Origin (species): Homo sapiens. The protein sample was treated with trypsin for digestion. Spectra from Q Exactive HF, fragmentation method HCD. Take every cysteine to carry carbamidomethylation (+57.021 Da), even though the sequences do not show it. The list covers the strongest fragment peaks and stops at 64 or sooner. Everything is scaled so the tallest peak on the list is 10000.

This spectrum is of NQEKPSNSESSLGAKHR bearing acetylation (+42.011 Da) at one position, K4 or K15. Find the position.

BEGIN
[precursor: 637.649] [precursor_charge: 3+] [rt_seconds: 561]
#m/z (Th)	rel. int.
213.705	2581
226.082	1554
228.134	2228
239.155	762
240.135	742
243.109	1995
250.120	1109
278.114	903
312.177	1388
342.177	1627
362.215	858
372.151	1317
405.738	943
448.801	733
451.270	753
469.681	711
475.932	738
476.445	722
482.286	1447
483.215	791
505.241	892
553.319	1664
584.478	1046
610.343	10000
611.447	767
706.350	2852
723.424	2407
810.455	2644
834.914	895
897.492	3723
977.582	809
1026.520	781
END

Answer: K15 (NQEKPSNSESSLGAK(ac)HR). K15, not K4, is consistent with y5 at 610.343, y13++ at 706.350 and y8 at 897.492.

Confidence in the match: 99%
Labelled peaks:
mz,ion
610.343,y5
897.492,y8
706.350,y13++
810.455,y7
723.424,y6
243.109,b2
553.319,y4
226.082,b2-NH3
482.286,y3
312.177,y2
372.151,b3
405.738,y7++
834.914,y15++
362.215,y6++
483.215,b4-NH3
1026.520,y9